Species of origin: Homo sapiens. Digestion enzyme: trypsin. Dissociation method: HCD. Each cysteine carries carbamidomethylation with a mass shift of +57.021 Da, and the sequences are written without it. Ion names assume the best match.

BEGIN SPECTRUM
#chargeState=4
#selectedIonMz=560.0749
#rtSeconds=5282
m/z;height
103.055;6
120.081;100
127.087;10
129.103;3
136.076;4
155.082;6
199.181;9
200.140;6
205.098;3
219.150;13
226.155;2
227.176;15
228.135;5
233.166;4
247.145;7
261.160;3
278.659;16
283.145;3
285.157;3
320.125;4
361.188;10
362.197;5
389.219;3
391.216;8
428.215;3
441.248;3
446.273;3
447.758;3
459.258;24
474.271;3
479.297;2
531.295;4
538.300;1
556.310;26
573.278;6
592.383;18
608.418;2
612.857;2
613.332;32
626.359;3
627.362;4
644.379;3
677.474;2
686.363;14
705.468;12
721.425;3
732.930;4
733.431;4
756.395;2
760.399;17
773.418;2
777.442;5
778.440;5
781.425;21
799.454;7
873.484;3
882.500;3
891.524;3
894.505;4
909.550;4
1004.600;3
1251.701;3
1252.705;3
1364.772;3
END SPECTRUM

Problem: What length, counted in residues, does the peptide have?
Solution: Peptide length = 22 residues.

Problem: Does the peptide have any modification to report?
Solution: Nope.

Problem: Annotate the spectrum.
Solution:
y5	459.26
y6	556.31
y6^2+	278.66
y7	613.33
y8	760.40
y9	873.48
y15^2+	732.93
y18^2+	882.50
b2	247.15
b3	361.19
b4	474.27
b5	531.30
b6	644.38
b7	773.42
b12	1251.70
b12^2+	626.36
y1-18	129.10
y5-18	441.25
y6-18	538.30
b7-17	756.40
a2	219.15
a4	446.27
int. GP-28	127.09
int. GP	155.08
int. LL-28	199.18
int. NL-28	200.14
int. FG	205.10
int. PK	226.16
int. LL	227.18
int. NL	228.14
int. LF-28	233.17
int. LF	261.16
int. NLG	285.16
int. PPKGV	479.30
int. PPKGVL	592.38
int. PKGVLL	608.42
Imm-F	120.08
y15^2+ M+1	733.43
b12 M+1	1252.71

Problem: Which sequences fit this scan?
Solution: FVNLGIEPPKGVLLFGPPGTGK
Posterior probability: 99%
Other possibilities: none close

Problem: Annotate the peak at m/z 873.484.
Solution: m/z 873.484 is y9: the last 9 residues (LFGPPGTGK), charge 1+.

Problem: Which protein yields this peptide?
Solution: 26S proteasome regulatory subunit 7 (PSMC2, P35998), residues 201 to 222.